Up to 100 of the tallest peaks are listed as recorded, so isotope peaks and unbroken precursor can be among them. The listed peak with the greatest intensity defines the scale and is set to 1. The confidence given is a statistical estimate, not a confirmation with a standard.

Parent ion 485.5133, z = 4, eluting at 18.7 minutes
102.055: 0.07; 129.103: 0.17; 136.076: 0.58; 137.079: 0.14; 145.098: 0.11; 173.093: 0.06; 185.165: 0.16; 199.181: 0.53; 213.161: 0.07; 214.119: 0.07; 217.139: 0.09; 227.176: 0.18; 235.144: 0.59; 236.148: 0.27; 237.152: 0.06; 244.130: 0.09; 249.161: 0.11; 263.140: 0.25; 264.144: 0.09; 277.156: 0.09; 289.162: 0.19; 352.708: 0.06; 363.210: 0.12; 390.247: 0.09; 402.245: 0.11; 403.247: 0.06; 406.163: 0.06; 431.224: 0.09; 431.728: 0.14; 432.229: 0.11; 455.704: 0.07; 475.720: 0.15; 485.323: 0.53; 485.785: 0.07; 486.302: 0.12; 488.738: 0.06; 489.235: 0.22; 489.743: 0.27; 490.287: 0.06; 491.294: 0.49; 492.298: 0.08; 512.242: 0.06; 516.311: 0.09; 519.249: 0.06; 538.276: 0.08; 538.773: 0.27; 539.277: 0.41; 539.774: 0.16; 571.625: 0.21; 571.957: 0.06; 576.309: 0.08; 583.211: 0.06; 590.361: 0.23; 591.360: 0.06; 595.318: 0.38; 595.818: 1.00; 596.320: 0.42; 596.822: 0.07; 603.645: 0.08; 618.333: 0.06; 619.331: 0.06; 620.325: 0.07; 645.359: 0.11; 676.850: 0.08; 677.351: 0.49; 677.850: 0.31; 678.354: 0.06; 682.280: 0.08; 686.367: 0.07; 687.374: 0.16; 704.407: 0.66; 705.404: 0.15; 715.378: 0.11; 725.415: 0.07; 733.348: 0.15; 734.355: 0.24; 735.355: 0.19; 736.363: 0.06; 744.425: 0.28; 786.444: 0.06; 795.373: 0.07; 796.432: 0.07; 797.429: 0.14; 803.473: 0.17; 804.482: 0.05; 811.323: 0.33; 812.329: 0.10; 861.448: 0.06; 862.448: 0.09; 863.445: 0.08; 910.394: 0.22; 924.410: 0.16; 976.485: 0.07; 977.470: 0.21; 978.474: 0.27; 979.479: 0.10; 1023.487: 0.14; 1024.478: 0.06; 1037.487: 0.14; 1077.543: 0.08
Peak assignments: 390.247 is y3+ +SRK, 491.294 is y4+ +T, 590.361 is y5+ +V, 704.407 is y6+ +N, 352.708 is y6++, 803.473 is y7+ +V, 402.245 is y7++, 571.625 is y15+++, 227.176 is b2+ +LL, 1037.487 is b9+, 519.249 is b9++, 129.103 is y1-H2O+, 687.374 is y6-NH3+, 786.444 is y7-NH3+, 199.181 is a2+, 102.055 is imm E, 492.298 is y4+ iso1, 571.957 is y15+++ iso1, 591.360 is y5+ iso1, 705.404 is y6+ iso1, 804.482 is y7+ iso1
Shortlist:
- LLSNHDEVEVVNVTSRK (very high, 99%)
Mods: none
Precursor error: +3.6 ppm
Bond coverage: 7 of 16
Source protein: N-acetyl-gamma-glutamyl-phosphate reductase (argC, Q6M102)
Protein positions: 20-36
Taxon: Methanococcus maripaludis
Order not fixed by the main ion series: S3-E9, S15-K17

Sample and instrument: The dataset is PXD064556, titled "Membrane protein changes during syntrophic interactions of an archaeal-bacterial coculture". Organisms in this study: Nitratidesulfovibrio vulgaris str. Hildenborough and Methanococcus maripaludis S2. Sample conditions: treatment: monoculture; material: whole cells; medium: CCMA medium, anaerobic, 37 °C; time: stationary phase. Cleaved with trypsin. For these measurements the instrument was Orbitrap Exploris 480 and fragmentation was done by HCD.